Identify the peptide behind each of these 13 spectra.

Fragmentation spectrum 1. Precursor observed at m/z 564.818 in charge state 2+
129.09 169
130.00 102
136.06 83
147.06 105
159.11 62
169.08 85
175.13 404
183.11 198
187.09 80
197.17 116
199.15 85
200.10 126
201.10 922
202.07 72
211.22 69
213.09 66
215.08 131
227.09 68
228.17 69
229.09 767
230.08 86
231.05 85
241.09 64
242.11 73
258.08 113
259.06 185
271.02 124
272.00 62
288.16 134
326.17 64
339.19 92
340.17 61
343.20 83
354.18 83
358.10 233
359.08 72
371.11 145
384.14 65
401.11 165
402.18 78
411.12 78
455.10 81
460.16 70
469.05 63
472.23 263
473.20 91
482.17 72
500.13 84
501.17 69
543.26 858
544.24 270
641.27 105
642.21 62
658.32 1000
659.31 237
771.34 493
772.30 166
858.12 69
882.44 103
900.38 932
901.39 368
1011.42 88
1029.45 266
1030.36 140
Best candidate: VEELEK(+42.01)ALR, 99%
Fragment annotation:
129.09 169 unknown
130.00 102 unknown
136.06 83 unknown
147.06 105 unknown
159.11 62 unknown
169.08 85 unknown
175.13 404 y1
183.11 198 unknown
187.09 80 unknown
197.17 116 unknown
199.15 85 unknown
200.10 126 unknown
201.10 922 a2
202.07 72 unknown
211.22 69 unknown
213.09 66 unknown
215.08 131 unknown
227.09 68 unknown
228.17 69 unknown
229.09 767 b2
230.08 86 unknown
231.05 85 unknown
241.09 64 unknown
242.11 73 unknown
258.08 113 unknown
259.06 185 unknown
271.02 124 unknown
272.00 62 unknown
288.16 134 y2
326.17 64 unknown
339.19 92 unknown
340.17 61 unknown
343.20 83 unknown
354.18 83 unknown
358.10 233 b3
359.08 72 unknown
371.11 145 unknown
384.14 65 unknown
401.11 165 unknown
402.18 78 unknown
411.12 78 unknown
455.10 81 unknown
460.16 70 unknown
469.05 63 unknown
472.23 263 unknown
473.20 91 unknown
482.17 72 unknown
500.13 84 unknown
501.17 69 unknown
543.26 858 unknown
544.24 270 unknown
641.27 105 y5-NH3
642.21 62 unknown
658.32 1000 y5
659.31 237 y5 isotope
771.34 493 y6
772.30 166 y6 isotope
858.12 69 unknown
882.44 103 y7-H2O
900.38 932 y7
901.39 368 y7 isotope
1011.42 88 unknown
1029.45 266 y8
1030.36 140 y8 isotope

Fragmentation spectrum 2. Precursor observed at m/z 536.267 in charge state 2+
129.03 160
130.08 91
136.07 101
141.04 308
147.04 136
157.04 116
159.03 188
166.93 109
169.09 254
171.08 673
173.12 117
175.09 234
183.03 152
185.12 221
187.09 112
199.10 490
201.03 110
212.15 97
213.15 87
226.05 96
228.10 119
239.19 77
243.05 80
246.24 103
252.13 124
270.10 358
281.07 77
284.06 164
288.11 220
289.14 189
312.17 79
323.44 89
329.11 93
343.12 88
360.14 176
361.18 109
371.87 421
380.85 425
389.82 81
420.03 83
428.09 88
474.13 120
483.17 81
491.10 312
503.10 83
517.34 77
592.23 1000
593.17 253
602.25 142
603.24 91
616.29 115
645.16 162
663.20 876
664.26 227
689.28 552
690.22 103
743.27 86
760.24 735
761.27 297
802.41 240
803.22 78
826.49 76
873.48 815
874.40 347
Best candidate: (-17.03)-QSIPATMNAR, 99%
Fragment annotation:
129.03 160 unknown
130.08 91 unknown
136.07 101 unknown
141.04 308 unknown
147.04 136 unknown
157.04 116 y1-H2O
159.03 188 unknown
166.93 109 unknown
169.09 254 unknown
171.08 673 a2
173.12 117 unknown
175.09 234 y1
183.03 152 unknown
185.12 221 unknown
187.09 112 unknown
199.10 490 b2
201.03 110 unknown
212.15 97 unknown
213.15 87 unknown
226.05 96 unknown
228.10 119 y2-H2O
239.19 77 unknown
243.05 80 unknown
246.24 103 y2
252.13 124 unknown
270.10 358 unknown
281.07 77 unknown
284.06 164 a3
288.11 220 unknown
289.14 189 unknown
312.17 79 b3
323.44 89 unknown
329.11 93 unknown
343.12 88 y3-NH3
360.14 176 y3
361.18 109 unknown
371.87 421 unknown
380.85 425 y7^2+
389.82 81 unknown
420.03 83 unknown
428.09 88 unknown
474.13 120 y4-NH3
483.17 81 unknown
491.10 312 y4
503.10 83 unknown
517.34 77 unknown
592.23 1000 y5
593.17 253 y5 isotope
602.25 142 unknown
603.24 91 unknown
616.29 115 unknown
645.16 162 unknown
663.20 876 y6
664.26 227 y6 isotope
689.28 552 unknown
690.22 103 unknown
743.27 86 y7-NH3
760.24 735 y7
761.27 297 y7 isotope
802.41 240 unknown
803.22 78 unknown
826.49 76 b8
873.48 815 y8
874.40 347 y8 isotope

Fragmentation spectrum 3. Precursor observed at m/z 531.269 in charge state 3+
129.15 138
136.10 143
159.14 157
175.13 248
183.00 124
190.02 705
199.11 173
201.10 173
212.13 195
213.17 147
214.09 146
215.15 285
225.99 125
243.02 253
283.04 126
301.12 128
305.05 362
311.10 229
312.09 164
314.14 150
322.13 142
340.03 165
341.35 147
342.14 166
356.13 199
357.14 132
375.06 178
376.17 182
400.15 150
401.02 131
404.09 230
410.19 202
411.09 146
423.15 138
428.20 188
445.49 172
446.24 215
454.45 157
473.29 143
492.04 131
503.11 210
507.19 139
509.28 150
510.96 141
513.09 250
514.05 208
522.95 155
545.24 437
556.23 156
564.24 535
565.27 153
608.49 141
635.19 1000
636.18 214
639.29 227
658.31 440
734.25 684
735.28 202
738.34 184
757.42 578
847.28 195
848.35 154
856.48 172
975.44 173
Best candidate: (+42.01)-M(+15.99)DVVNQLVAGGQFR, 99%
Fragment annotation:
129.15 138 unknown
136.10 143 unknown
159.14 157 unknown
175.13 248 y1
183.00 124 unknown
190.02 705 b1
199.11 173 unknown
201.10 173 unknown
212.13 195 unknown
213.17 147 unknown
214.09 146 unknown
215.15 285 unknown
225.99 125 unknown
243.02 253 unknown
283.04 126 unknown
301.12 128 unknown
305.05 362 b2
311.10 229 unknown
312.09 164 unknown
314.14 150 unknown
322.13 142 y2
340.03 165 unknown
341.35 147 unknown
342.14 166 unknown
356.13 199 unknown
357.14 132 unknown
375.06 178 unknown
376.17 182 a3
400.15 150 unknown
401.02 131 unknown
404.09 230 b3
410.19 202 unknown
411.09 146 unknown
423.15 138 unknown
428.20 188 unknown
445.49 172 unknown
446.24 215 unknown
454.45 157 unknown
473.29 143 unknown
492.04 131 unknown
503.11 210 b4
507.19 139 y4
509.28 150 unknown
510.96 141 unknown
513.09 250 unknown
514.05 208 unknown
522.95 155 unknown
545.24 437 y10^2+
556.23 156 unknown
564.24 535 y5
565.27 153 y5 isotope
608.49 141 unknown
635.19 1000 y6
636.18 214 y6 isotope
639.29 227 unknown
658.31 440 unknown
734.25 684 y7
735.28 202 y7 isotope
738.34 184 unknown
757.42 578 unknown
847.28 195 y8
848.35 154 unknown
856.48 172 unknown
975.44 173 y9

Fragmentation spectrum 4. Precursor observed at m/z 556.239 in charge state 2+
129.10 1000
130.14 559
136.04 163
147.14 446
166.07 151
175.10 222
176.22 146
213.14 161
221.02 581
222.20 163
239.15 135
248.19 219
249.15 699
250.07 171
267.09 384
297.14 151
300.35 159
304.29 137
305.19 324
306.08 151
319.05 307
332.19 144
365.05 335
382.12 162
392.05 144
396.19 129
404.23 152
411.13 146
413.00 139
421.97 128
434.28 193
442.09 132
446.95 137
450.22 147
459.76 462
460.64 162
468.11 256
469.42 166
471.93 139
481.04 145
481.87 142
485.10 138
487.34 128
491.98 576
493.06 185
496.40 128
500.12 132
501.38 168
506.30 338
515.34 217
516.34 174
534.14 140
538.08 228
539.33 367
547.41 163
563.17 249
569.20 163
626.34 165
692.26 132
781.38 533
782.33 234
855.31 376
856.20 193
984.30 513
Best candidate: EHM(+15.99)ETYGTK, 99%
Fragment annotation:
129.10 1000 y1-H2O
130.14 559 unknown
136.04 163 imm(Y)
147.14 446 y1
166.07 151 unknown
175.10 222 unknown
176.22 146 unknown
213.14 161 unknown
221.02 581 unknown
222.20 163 unknown
239.15 135 a2
248.19 219 y2
249.15 699 b2-H2O
250.07 171 unknown
267.09 384 b2
297.14 151 unknown
300.35 159 unknown
304.29 137 unknown
305.19 324 y3
306.08 151 unknown
319.05 307 unknown
332.19 144 unknown
365.05 335 unknown
382.12 162 unknown
392.05 144 unknown
396.19 129 b3-H2O
404.23 152 unknown
411.13 146 unknown
413.00 139 unknown
421.97 128 unknown
434.28 193 unknown
442.09 132 unknown
446.95 137 unknown
450.22 147 y4-H2O
459.76 462 unknown
460.64 162 unknown
468.11 256 y4
469.42 166 unknown
471.93 139 unknown
481.04 145 unknown
481.87 142 unknown
485.10 138 unknown
487.34 128 unknown
491.98 576 y8^2+
493.06 185 unknown
496.40 128 unknown
500.12 132 unknown
501.38 168 unknown
506.30 338 unknown
515.34 217 unknown
516.34 174 unknown
534.14 140 unknown
538.08 228 unknown
539.33 367 unknown
547.41 163 parent-H2O^2+
563.17 249 unknown
569.20 163 y5
626.34 165 unknown
692.26 132 unknown
781.38 533 unknown
782.33 234 unknown
855.31 376 unknown
856.20 193 unknown
984.30 513 unknown

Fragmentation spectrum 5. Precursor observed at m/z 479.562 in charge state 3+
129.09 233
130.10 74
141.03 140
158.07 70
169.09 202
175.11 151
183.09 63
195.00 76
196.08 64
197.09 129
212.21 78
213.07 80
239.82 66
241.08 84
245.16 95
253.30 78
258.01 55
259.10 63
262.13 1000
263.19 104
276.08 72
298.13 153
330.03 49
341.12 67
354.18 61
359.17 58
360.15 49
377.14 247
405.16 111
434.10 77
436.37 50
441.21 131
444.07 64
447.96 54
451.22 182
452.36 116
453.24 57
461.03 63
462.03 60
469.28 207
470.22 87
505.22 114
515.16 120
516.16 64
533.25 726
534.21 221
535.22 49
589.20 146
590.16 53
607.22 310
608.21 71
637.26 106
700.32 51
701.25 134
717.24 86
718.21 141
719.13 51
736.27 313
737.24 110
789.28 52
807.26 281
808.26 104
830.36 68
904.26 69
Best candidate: KM(+15.99)TGVPAEETDSR, 99%
Fragment annotation:
129.09 233 unknown
130.10 74 unknown
141.03 140 unknown
158.07 70 y1-NH3
169.09 202 unknown
175.11 151 y1
183.09 63 unknown
195.00 76 unknown
196.08 64 unknown
197.09 129 unknown
212.21 78 unknown
213.07 80 unknown
239.82 66 unknown
241.08 84 unknown
245.16 95 y2-NH3
253.30 78 unknown
258.01 55 unknown
259.10 63 b2-NH3
262.13 1000 y2
263.19 104 unknown
276.08 72 b2
298.13 153 unknown
330.03 49 unknown
341.12 67 unknown
354.18 61 unknown
359.17 58 unknown
360.15 49 unknown
377.14 247 y3 or b3
405.16 111 unknown
434.10 77 b4
436.37 50 unknown
441.21 131 unknown
444.07 64 unknown
447.96 54 unknown
451.22 182 unknown
452.36 116 unknown
453.24 57 unknown
461.03 63 unknown
462.03 60 unknown
469.28 207 unknown
470.22 87 unknown
505.22 114 a5
515.16 120 b5-H2O
516.16 64 unknown
533.25 726 b5
534.21 221 b5 isotope
535.22 49 unknown
589.20 146 y5-H2O
590.16 53 unknown
607.22 310 y5
608.21 71 y5 isotope
637.26 106 unknown
700.32 51 unknown
701.25 134 b7
717.24 86 unknown
718.21 141 y6-H2O
719.13 51 y6-H2O isotope
736.27 313 y6
737.24 110 y6 isotope
789.28 52 y7-H2O
807.26 281 y7
808.26 104 y7 isotope
830.36 68 b8
904.26 69 unknown

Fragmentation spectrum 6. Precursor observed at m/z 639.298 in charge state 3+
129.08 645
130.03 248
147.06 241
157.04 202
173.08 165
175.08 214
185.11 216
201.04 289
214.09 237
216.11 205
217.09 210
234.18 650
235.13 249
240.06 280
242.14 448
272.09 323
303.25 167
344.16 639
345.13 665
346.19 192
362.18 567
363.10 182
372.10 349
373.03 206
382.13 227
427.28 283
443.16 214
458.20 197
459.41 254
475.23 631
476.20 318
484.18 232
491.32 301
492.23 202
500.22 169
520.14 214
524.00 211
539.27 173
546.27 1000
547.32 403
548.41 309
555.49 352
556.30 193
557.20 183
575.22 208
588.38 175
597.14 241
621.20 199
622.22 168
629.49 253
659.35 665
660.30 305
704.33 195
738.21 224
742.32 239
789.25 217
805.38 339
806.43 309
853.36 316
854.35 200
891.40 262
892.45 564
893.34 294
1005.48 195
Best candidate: M(+15.99)SM(+15.99)KEVDEQM(+15.99)LAIQSK, 99%
Fragment annotation:
129.08 645 y1-H2O
130.03 248 unknown
147.06 241 y1
157.04 202 unknown
173.08 165 unknown
175.08 214 unknown
185.11 216 unknown
201.04 289 unknown
214.09 237 unknown
216.11 205 y2-H2O
217.09 210 b2-H2O or y2-NH3
234.18 650 y2
235.13 249 unknown
240.06 280 unknown
242.14 448 unknown
272.09 323 unknown
303.25 167 unknown
344.16 639 unknown
345.13 665 unknown
346.19 192 unknown
362.18 567 y3
363.10 182 y3 isotope
372.10 349 unknown
373.03 206 unknown
382.13 227 b3
427.28 283 b7^2+
443.16 214 unknown
458.20 197 y4-NH3
459.41 254 unknown
475.23 631 y4
476.20 318 unknown
484.18 232 unknown
491.32 301 unknown
492.23 202 unknown
500.22 169 unknown
520.14 214 unknown
524.00 211 unknown
539.27 173 unknown
546.27 1000 y5
547.32 403 y5 isotope
548.41 309 unknown
555.49 352 unknown
556.30 193 unknown
557.20 183 unknown
575.22 208 unknown
588.38 175 unknown
597.14 241 unknown
621.20 199 b5-H2O
622.22 168 unknown
629.49 253 b10^2+
659.35 665 y6
660.30 305 y6 isotope
704.33 195 y12^2+
738.21 224 b6
742.32 239 unknown
789.25 217 unknown
805.38 339 unknown
806.43 309 y7
853.36 316 b7
854.35 200 b7 isotope
891.40 262 unknown
892.45 564 unknown
893.34 294 unknown
1005.48 195 unknown

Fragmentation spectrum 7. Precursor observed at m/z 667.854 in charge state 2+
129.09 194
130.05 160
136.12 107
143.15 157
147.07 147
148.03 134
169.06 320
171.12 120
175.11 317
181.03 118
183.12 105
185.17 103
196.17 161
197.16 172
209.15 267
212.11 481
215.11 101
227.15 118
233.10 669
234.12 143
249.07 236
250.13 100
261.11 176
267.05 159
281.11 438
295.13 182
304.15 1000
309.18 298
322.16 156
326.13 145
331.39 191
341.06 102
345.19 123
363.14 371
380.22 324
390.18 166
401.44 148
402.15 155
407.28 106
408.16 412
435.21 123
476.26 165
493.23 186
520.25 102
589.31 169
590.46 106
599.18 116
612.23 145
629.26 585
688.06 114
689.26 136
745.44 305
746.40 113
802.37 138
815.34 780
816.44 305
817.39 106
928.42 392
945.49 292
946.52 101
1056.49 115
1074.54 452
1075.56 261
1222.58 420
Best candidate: M(+15.99)IEEAGVIISTR, 99%
Fragment annotation:
129.09 194 unknown
130.05 160 unknown
136.12 107 unknown
143.15 157 unknown
147.07 147 unknown
148.03 134 unknown
169.06 320 unknown
171.12 120 unknown
175.11 317 y1
181.03 118 unknown
183.12 105 unknown
185.17 103 unknown
196.17 161 unknown
197.16 172 unknown
209.15 267 unknown
212.11 481 unknown
215.11 101 unknown
227.15 118 unknown
233.10 669 a2
234.12 143 unknown
249.07 236 unknown
250.13 100 unknown
261.11 176 b2
267.05 159 unknown
281.11 438 unknown
295.13 182 unknown
304.15 1000 unknown
309.18 298 unknown
322.16 156 unknown
326.13 145 unknown
331.39 191 unknown
341.06 102 unknown
345.19 123 y3-H2O or y6^2+
363.14 371 y3
380.22 324 unknown
390.18 166 b3
401.44 148 unknown
402.15 155 unknown
407.28 106 unknown
408.16 412 unknown
435.21 123 unknown
476.26 165 y4
493.23 186 unknown
520.25 102 unknown
589.31 169 y5
590.46 106 unknown
599.18 116 unknown
612.23 145 unknown
629.26 585 b6-H2O
688.06 114 unknown
689.26 136 unknown
745.44 305 y7
746.40 113 y7 isotope
802.37 138 unknown
815.34 780 unknown
816.44 305 y8
817.39 106 y8 isotope
928.42 392 unknown
945.49 292 y9
946.52 101 y9 isotope
1056.49 115 y10-H2O
1074.54 452 y10
1075.56 261 y10 isotope
1222.58 420 unknown

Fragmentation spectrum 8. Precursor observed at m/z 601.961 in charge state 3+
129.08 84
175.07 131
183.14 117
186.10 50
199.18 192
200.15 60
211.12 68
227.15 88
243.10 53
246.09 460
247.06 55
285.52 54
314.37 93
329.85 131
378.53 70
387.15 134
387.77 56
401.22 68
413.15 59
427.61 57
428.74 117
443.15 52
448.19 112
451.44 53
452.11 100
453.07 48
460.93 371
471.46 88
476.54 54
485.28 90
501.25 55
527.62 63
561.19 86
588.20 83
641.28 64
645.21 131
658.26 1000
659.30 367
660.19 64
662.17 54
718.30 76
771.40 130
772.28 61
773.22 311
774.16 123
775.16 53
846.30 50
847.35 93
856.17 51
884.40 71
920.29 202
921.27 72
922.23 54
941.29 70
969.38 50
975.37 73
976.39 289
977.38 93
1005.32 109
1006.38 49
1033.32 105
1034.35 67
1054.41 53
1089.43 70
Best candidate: RDDNSGQM(+15.99)LLPLSDAR, 99%
Fragment annotation:
129.08 84 a1
175.07 131 y1
183.14 117 unknown
186.10 50 unknown
199.18 192 unknown
200.15 60 unknown
211.12 68 unknown
227.15 88 unknown
243.10 53 unknown
246.09 460 y2
247.06 55 unknown
285.52 54 unknown
314.37 93 unknown
329.85 131 y6^2+
378.53 70 unknown
387.15 134 b3
387.77 56 unknown
401.22 68 unknown
413.15 59 unknown
427.61 57 unknown
428.74 117 unknown
443.15 52 unknown
448.19 112 y4
451.44 53 unknown
452.11 100 b8-NH3^2+ or b8-H2O^2+
453.07 48 unknown
460.93 371 b8^2+
471.46 88 unknown
476.54 54 unknown
485.28 90 unknown
501.25 55 b4
527.62 63 unknown
561.19 86 y5
588.20 83 b5
641.28 64 y6-NH3
645.21 131 b6
658.26 1000 y6
659.30 367 y6 isotope
660.19 64 unknown
662.17 54 unknown
718.30 76 unknown
771.40 130 y7
772.28 61 y7 isotope
773.22 311 b7
774.16 123 b7 isotope
775.16 53 unknown
846.30 50 unknown
847.35 93 unknown
856.17 51 unknown
884.40 71 y8
920.29 202 b8
921.27 72 b8 isotope
922.23 54 unknown
941.29 70 unknown
969.38 50 unknown
975.37 73 unknown
976.39 289 unknown
977.38 93 unknown
1005.32 109 unknown
1006.38 49 unknown
1033.32 105 b9
1034.35 67 b9 isotope
1054.41 53 unknown
1089.43 70 unknown

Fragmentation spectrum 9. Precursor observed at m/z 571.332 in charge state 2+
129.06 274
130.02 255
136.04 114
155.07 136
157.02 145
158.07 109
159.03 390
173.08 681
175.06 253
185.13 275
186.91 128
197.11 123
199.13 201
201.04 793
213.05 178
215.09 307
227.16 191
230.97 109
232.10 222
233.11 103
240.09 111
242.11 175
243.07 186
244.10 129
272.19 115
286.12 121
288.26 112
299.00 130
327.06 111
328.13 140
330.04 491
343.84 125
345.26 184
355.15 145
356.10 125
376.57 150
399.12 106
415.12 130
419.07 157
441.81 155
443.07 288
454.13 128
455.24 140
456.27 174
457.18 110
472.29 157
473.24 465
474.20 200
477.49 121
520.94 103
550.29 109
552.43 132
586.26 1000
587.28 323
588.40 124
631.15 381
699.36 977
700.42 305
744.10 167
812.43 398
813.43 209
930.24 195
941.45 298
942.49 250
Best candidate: EAEILAK(+42.01)K(+42.01)R, 99%
Fragment annotation:
129.06 274 unknown
130.02 255 unknown
136.04 114 unknown
155.07 136 unknown
157.02 145 y1-H2O
158.07 109 unknown
159.03 390 unknown
173.08 681 a2
175.06 253 y1
185.13 275 unknown
186.91 128 unknown
197.11 123 unknown
199.13 201 unknown
201.04 793 b2
213.05 178 unknown
215.09 307 unknown
227.16 191 unknown
230.97 109 unknown
232.10 222 unknown
233.11 103 unknown
240.09 111 unknown
242.11 175 unknown
243.07 186 unknown
244.10 129 unknown
272.19 115 unknown
286.12 121 unknown
288.26 112 unknown
299.00 130 unknown
327.06 111 unknown
328.13 140 y2-NH3
330.04 491 b3
343.84 125 unknown
345.26 184 y2
355.15 145 unknown
356.10 125 unknown
376.57 150 unknown
399.12 106 unknown
415.12 130 unknown
419.07 157 unknown
441.81 155 unknown
443.07 288 b4
454.13 128 unknown
455.24 140 unknown
456.27 174 unknown
457.18 110 unknown
472.29 157 unknown
473.24 465 unknown
474.20 200 unknown
477.49 121 unknown
520.94 103 unknown
550.29 109 unknown
552.43 132 unknown
586.26 1000 y4
587.28 323 y4 isotope
588.40 124 unknown
631.15 381 unknown
699.36 977 y5
700.42 305 y5 isotope
744.10 167 unknown
812.43 398 y6
813.43 209 y6 isotope
930.24 195 unknown
941.45 298 y7
942.49 250 unknown

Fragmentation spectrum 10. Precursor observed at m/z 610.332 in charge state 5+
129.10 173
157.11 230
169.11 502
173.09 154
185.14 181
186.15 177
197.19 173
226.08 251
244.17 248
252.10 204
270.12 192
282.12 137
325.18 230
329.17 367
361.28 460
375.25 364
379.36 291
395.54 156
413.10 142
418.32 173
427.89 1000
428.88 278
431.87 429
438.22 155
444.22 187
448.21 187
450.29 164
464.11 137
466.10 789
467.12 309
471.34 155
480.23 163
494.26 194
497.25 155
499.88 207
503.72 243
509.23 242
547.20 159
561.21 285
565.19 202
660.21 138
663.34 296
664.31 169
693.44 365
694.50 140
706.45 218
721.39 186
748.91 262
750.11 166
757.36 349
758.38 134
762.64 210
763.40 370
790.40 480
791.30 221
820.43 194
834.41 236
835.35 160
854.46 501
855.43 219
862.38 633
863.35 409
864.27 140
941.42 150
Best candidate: RGDHPWIPKPVQIPATSQPSPPVLGM(+15.99)PK selected as M+1, 98%
Fragment annotation:
129.10 173 a1 or y1-H2O
157.11 230 unknown
169.11 502 unknown
173.09 154 unknown
185.14 181 unknown
186.15 177 unknown
197.19 173 unknown
226.08 251 y2-H2O
244.17 248 y2
252.10 204 unknown
270.12 192 unknown
282.12 137 b5^2+
325.18 230 unknown
329.17 367 b3
361.28 460 unknown
375.25 364 b6^2+
379.36 291 y7^2+
395.54 156 unknown
413.10 142 unknown
418.32 173 unknown
427.89 1000 y8^2+
428.88 278 unknown
431.87 429 b7^2+
438.22 155 a4
444.22 187 unknown
448.21 187 y4
450.29 164 unknown
464.11 137 unknown
466.10 789 b4
467.12 309 b4 isotope
471.34 155 unknown
480.23 163 b8^2+
494.26 194 unknown
497.25 155 unknown
499.88 207 unknown
503.72 243 unknown
509.23 242 unknown
547.20 159 unknown
561.21 285 y5
565.19 202 unknown
660.21 138 y6
663.34 296 unknown
664.31 169 unknown
693.44 365 unknown
694.50 140 unknown
706.45 218 b12^2+
721.39 186 unknown
748.91 262 unknown
750.11 166 unknown
757.36 349 y7
758.38 134 y7 isotope
762.64 210 unknown
763.40 370 b13^2+
790.40 480 unknown
791.30 221 unknown
820.43 194 unknown
834.41 236 a7
835.35 160 unknown
854.46 501 y8
855.43 219 y8 isotope
862.38 633 b7
863.35 409 b7 isotope
864.27 140 unknown
941.42 150 y9

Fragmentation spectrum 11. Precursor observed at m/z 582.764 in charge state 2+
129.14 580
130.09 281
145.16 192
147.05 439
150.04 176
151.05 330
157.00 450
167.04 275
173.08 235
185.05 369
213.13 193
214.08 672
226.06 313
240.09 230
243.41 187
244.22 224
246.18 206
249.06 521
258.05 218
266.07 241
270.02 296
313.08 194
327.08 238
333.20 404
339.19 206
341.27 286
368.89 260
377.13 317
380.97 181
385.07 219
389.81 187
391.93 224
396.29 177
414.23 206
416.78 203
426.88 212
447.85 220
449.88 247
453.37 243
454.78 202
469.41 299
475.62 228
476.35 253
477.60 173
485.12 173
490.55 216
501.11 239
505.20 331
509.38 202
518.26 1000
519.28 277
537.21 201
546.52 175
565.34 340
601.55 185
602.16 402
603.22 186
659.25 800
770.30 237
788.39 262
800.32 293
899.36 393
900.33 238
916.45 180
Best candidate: TM(+15.99)QEGPGDSVK, 99%
Fragment annotation:
129.14 580 y1-H2O
130.09 281 unknown
145.16 192 unknown
147.05 439 y1
150.04 176 unknown
151.05 330 unknown
157.00 450 unknown
167.04 275 unknown
173.08 235 unknown
185.05 369 unknown
213.13 193 unknown
214.08 672 unknown
226.06 313 unknown
240.09 230 unknown
243.41 187 unknown
244.22 224 unknown
246.18 206 y2
249.06 521 b2
258.05 218 unknown
266.07 241 unknown
270.02 296 unknown
313.08 194 unknown
327.08 238 unknown
333.20 404 y3
339.19 206 unknown
341.27 286 unknown
368.89 260 unknown
377.13 317 b3
380.97 181 unknown
385.07 219 unknown
389.81 187 unknown
391.93 224 unknown
396.29 177 unknown
414.23 206 unknown
416.78 203 unknown
426.88 212 unknown
447.85 220 unknown
449.88 247 unknown
453.37 243 unknown
454.78 202 unknown
469.41 299 unknown
475.62 228 unknown
476.35 253 unknown
477.60 173 unknown
485.12 173 unknown
490.55 216 unknown
501.11 239 unknown
505.20 331 y5
509.38 202 unknown
518.26 1000 unknown
519.28 277 unknown
537.21 201 unknown
546.52 175 unknown
565.34 340 unknown
601.55 185 unknown
602.16 402 y6
603.22 186 y6 isotope
659.25 800 y7
770.30 237 y8-H2O
788.39 262 y8
800.32 293 unknown
899.36 393 unknown
900.33 238 unknown
916.45 180 y9

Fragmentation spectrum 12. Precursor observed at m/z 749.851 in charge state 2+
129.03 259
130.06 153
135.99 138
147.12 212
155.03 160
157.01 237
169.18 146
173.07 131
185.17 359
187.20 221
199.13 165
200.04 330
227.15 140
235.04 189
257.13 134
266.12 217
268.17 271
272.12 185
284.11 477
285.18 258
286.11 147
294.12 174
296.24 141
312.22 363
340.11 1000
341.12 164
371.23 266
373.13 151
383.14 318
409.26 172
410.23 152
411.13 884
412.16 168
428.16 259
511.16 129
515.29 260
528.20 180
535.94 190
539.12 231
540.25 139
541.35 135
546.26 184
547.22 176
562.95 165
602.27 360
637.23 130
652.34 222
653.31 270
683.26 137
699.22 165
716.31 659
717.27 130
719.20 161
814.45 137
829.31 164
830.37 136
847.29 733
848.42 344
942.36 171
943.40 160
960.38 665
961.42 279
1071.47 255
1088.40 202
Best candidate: (-17.03)-QDLAQLMNSSGSHK, 99%
Fragment annotation:
129.03 259 y1-H2O
130.06 153 unknown
135.99 138 unknown
147.12 212 y1
155.03 160 unknown
157.01 237 unknown
169.18 146 unknown
173.07 131 unknown
185.17 359 unknown
187.20 221 unknown
199.13 165 unknown
200.04 330 unknown
227.15 140 b2
235.04 189 unknown
257.13 134 unknown
266.12 217 y2-H2O
268.17 271 unknown
272.12 185 unknown
284.11 477 y2
285.18 258 unknown
286.11 147 unknown
294.12 174 unknown
296.24 141 unknown
312.22 363 a3
340.11 1000 b3
341.12 164 unknown
371.23 266 y3
373.13 151 unknown
383.14 318 a4
409.26 172 unknown
410.23 152 unknown
411.13 884 b4
412.16 168 b4 isotope
428.16 259 y4
511.16 129 a5
515.29 260 y5
528.20 180 unknown
535.94 190 unknown
539.12 231 b5
540.25 139 unknown
541.35 135 unknown
546.26 184 unknown
547.22 176 unknown
562.95 165 unknown
602.27 360 y6
637.23 130 unknown
652.34 222 b6
653.31 270 unknown
683.26 137 unknown
699.22 165 y7-NH3
716.31 659 y7
717.27 130 y7 isotope
719.20 161 unknown
814.45 137 unknown
829.31 164 y8-H2O
830.37 136 unknown
847.29 733 y8
848.42 344 y8 isotope
942.36 171 y9-H2O
943.40 160 unknown
960.38 665 y9
961.42 279 y9 isotope
1071.47 255 b10
1088.40 202 y10

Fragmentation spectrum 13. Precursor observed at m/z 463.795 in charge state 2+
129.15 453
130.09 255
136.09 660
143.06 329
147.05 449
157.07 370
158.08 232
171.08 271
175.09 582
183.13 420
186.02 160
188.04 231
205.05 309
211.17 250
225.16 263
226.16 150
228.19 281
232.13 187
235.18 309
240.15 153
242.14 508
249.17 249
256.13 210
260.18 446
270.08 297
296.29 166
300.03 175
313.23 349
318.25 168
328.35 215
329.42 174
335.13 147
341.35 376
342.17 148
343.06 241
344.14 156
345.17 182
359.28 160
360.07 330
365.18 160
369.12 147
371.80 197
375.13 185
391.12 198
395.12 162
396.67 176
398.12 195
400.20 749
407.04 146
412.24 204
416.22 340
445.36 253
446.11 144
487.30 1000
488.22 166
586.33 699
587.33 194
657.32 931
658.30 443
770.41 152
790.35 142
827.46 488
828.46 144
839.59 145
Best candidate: VGLAK(+42.01)QLR, 99%
Fragment annotation:
129.15 453 a2
130.09 255 unknown
136.09 660 unknown
143.06 329 unknown
147.05 449 unknown
157.07 370 b2
158.08 232 unknown
171.08 271 unknown
175.09 582 y1
183.13 420 unknown
186.02 160 unknown
188.04 231 unknown
205.05 309 unknown
211.17 250 unknown
225.16 263 unknown
226.16 150 unknown
228.19 281 unknown
232.13 187 unknown
235.18 309 unknown
240.15 153 unknown
242.14 508 a3
249.17 249 unknown
256.13 210 unknown
260.18 446 unknown
270.08 297 b3
296.29 166 unknown
300.03 175 unknown
313.23 349 unknown
318.25 168 unknown
328.35 215 unknown
329.42 174 unknown
335.13 147 unknown
341.35 376 unknown
342.17 148 unknown
343.06 241 unknown
344.14 156 unknown
345.17 182 unknown
359.28 160 unknown
360.07 330 unknown
365.18 160 unknown
369.12 147 unknown
371.80 197 unknown
375.13 185 unknown
391.12 198 unknown
395.12 162 unknown
396.67 176 unknown
398.12 195 unknown
400.20 749 unknown
407.04 146 unknown
412.24 204 unknown
416.22 340 y3
445.36 253 unknown
446.11 144 unknown
487.30 1000 unknown
488.22 166 unknown
586.33 699 y4
587.33 194 y4 isotope
657.32 931 y5
658.30 443 y5 isotope
770.41 152 y6
790.35 142 unknown
827.46 488 y7
828.46 144 y7 isotope
839.59 145 unknown

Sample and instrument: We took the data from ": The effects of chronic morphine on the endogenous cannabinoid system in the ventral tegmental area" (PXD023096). The sample analysed here came from Rattus norvegicus. The mass spectrometer was Orbitrap Fusion Lumos. Expect fragment mass errors of up to 0.5 m/z.